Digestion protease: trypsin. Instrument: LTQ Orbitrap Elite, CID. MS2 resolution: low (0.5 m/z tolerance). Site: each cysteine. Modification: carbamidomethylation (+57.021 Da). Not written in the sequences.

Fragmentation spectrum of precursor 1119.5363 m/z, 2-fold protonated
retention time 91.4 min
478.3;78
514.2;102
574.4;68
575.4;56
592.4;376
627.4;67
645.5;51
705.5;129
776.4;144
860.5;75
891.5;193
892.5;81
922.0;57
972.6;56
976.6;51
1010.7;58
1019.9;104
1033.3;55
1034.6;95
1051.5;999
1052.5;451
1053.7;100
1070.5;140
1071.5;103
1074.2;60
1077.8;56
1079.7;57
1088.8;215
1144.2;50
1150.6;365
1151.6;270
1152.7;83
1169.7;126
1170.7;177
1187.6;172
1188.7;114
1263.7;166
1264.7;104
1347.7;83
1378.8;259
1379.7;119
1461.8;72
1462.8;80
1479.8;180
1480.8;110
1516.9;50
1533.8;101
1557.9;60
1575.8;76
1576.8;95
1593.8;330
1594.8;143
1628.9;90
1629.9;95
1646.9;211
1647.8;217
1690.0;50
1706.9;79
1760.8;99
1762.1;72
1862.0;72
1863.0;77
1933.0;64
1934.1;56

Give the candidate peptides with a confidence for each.
TVMEALNTDLVCDAINTAMR
Estimated confidence: 99%

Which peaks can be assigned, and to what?
478.3 (y4+) | 592.4 (y5+) | 705.5 (y6+) | 776.4 (y7+) | 891.5 (y8+) | 1051.5 (y9+) | 1150.6 (y10+) | 1263.7 (y11+) | 1378.8 (y12+) | 1479.8 (y13+) | 1593.8 (y14+) | 1706.9 (y15+) | 1019.9 (y18++) | 645.5 (b6+) | 860.5 (b8+) | 1187.6 (b11+) | 1347.7 (b12+) | 1462.8 (b13+) | 1533.8 (b14+) | 1646.9 (b15+) | 1760.8 (b16+) | 1862.0 (b17+) | 1933.0 (b18+) | 574.4 (y5-H2O+) | 1034.6 (y9-NH3+) | 1461.8 (y13-H2O+) | 1575.8 (y14-H2O+) | 1576.8 (y14-NH3+) | 1690.0 (y15-NH3+) | 1010.7 (y18-H2O++) | 514.2 (b5-H2O+) | 627.4 (b6-H2O+) | 1070.5 (b10-H2O+) | 1169.7 (b11-H2O+) | 1170.7 (b11-NH3+) | 1516.9 (b14-NH3+) | 1628.9 (b15-H2O+) | 892.5 (y8+ 13C) | 1052.5 (y9+ 13C) | 1071.5 (b10-H2O+ 13C) | 1151.6 (y10+ 13C) | 1188.7 (b11+ 13C) | 1264.7 (y11+ 13C) | 1379.7 (y12+ 13C) | 1480.8 (y13+ 13C) | 1594.8 (y14+ 13C) | 1629.9 (b15-H2O+ 13C) | 1647.8 (b15+ 13C) | 1863.0 (b17+ 13C) | 1934.1 (b18+ 13C)

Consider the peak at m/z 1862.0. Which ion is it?
Ion b17+ is the peak at m/z 1862.0: the first 17 residues (TVMEALNTDLVCDAINT), charge 1+.

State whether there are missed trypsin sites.
Zero missed sites.